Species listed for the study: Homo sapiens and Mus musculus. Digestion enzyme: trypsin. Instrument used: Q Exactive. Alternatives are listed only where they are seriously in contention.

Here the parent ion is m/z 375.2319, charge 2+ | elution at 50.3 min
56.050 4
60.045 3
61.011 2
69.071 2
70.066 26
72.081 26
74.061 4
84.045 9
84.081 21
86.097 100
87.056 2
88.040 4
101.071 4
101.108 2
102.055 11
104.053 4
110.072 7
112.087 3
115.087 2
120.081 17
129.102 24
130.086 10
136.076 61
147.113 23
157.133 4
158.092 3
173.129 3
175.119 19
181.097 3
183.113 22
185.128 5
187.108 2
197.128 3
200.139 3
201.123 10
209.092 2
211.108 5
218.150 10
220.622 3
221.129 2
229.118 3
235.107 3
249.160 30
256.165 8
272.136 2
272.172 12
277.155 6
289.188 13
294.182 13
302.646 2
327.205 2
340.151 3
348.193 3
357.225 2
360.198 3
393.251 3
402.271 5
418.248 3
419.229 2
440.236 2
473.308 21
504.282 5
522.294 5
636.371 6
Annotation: 147.113: y1 +K | 218.150: y2 +A | 289.188: y3 +A | 402.271: y4 +I | 473.308: y5 +A | 636.371: y6 +Y | 277.155: b2 +LY | 348.193: b3 +A | 129.102: y1-H2O | 130.086: y1-NH3 | 200.139: y2-H2O | 201.123: y2-NH3 | 249.160: a2 | 157.133: int AI-CO | 185.128: int AI | 235.107: int YA | 256.165: int AIA | 327.205: int AIAA | 419.229: int YAIA | 84.081: K-NH3 immonium | 86.097: L/I immonium | 101.108: K immonium | 136.076: Y immonium
Shortlist:
* LYAIAAK (98%)
Mods: none; Chemical formula: C36H60N8O9; Calculated monoisotopic mass: 748.4483 Da; Error: +1.2 ppm; Explained intensity: 59%; Bond coverage: 6 of 6; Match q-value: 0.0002